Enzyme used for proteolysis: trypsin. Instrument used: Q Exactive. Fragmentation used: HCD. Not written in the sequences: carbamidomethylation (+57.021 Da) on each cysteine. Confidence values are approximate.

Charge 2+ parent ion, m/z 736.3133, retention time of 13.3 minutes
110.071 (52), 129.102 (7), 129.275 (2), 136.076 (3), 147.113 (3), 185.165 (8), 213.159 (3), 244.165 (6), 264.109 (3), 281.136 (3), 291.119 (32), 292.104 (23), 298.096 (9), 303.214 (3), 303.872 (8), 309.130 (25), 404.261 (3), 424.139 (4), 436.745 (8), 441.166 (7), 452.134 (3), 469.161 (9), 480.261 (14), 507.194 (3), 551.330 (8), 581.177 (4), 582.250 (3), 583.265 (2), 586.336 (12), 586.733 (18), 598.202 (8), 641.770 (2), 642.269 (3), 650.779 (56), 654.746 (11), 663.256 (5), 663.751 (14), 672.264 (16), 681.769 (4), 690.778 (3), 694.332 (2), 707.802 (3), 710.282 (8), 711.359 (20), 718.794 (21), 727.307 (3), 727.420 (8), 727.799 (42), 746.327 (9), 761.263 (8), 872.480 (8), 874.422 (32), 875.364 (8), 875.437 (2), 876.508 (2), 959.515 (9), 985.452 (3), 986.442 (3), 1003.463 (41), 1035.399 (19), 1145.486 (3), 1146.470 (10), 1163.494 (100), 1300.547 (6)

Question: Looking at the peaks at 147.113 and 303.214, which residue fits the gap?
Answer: Here the gap is 156.101, a match for arginine (R) with its residue mass of 156.101.

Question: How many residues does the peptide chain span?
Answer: Peptide length = 11 residues.

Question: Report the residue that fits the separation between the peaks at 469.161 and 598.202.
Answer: The spacing comes out at 129.041. That corresponds to glutamate (E), residue mass 129.043.

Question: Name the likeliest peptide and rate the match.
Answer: GNHCEYCFTRK - confident, 99%

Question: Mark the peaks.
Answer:
110.07: imm H
129.10: y1-H2O+
136.08: imm Y
147.11: y1+
281.14: a3+
291.12: b3-H2O+
292.10: b3-NH3+
298.10: internal HC
303.21: y2+
309.13: b3+
404.26: y3+
441.17: a4+
452.13: b4-NH3+
469.16: b4+
551.33: y4+
581.18: b5-NH3+
582.25: y8++
598.20: b5+
641.77: y9-H2O++
642.27: y9-NH3++
650.78: y9++
654.75: b10-NH3++
663.26: b10++
694.33: y5-NH3+
707.80: y10++
711.36: y5+
727.31: p-H2O++
727.80: p-NH3++
761.26: b6+
874.42: y6+
985.45: y7-H2O+
986.44: y7-NH3+
1003.46: y7+
1145.49: y8-H2O+
1146.47: y8-NH3+
1163.49: y8+
1300.55: y9+